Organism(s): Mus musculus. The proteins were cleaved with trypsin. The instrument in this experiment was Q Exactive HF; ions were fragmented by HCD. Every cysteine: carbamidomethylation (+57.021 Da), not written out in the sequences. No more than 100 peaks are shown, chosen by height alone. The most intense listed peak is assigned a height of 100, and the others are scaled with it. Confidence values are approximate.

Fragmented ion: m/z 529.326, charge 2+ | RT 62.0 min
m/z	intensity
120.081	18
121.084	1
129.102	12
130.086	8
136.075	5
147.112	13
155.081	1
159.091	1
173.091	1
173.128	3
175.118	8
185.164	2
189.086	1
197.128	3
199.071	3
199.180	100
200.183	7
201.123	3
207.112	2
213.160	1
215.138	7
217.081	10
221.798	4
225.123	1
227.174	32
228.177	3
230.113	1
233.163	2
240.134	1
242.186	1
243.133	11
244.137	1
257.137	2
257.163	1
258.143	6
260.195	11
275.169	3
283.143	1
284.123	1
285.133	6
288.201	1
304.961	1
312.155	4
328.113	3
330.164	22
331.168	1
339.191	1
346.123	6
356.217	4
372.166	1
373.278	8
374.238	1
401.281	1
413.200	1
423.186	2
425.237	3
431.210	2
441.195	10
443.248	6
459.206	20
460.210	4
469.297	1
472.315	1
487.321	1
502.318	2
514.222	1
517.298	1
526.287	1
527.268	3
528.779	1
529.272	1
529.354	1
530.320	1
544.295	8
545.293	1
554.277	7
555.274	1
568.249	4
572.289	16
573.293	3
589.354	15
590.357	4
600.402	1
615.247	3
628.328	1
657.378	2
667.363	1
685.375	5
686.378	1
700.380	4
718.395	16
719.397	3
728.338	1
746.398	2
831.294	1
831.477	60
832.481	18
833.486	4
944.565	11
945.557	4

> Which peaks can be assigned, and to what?
147.112 y1 +K, 260.195 y2 +I, 373.278 y3 +L, 502.318 y4 +E, 589.354 y5 +S, 718.395 y6 +E, 831.477 y7 +L, 944.565 y8 +I, 227.174 b2 +II, 469.297 b4 +LE, 685.375 b6 +SE, 129.102 y1-H2O, 130.086 y1-NH3, 242.186 y2-H2O, 700.380 y6-H2O, 667.363 b6-H2O, 199.180 a2, 657.378 a6, 189.086 internal-ES-CO, 199.071 internal-ES-H2O, 215.138 internal-LE-CO, 217.081 internal-ES, 225.123 internal-LE-H2O, 243.133 internal-LE, 312.155 internal-LES-H2O, 328.113 internal-ESE-H2O, 330.164 internal-LES, 346.123 internal-ESE, 356.217 internal-ILE, 443.248 internal-ILES, 459.206 internal-LESE, 200.183 a2 iso1, 228.177 b2 iso1, 244.137 internal-LE iso1, 331.168 internal-LES iso1, 460.210 internal-LESE iso1, 590.357 y5 iso1, 686.378 b6 iso1, 719.397 y6 iso1, 832.481 y7 iso1, 833.486 y7 iso2

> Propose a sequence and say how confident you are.
IILESELIK
Assignment confidence: 99%
Close rivals: none found

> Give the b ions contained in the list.
b2, b4 and b6.

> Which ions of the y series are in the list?
y1, y2, y3, y4, y5, y6, y7 and y8.

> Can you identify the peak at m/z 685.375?
Peak m/z 685.375 -> b6: the first 6 residues (IILESE), charge 1+.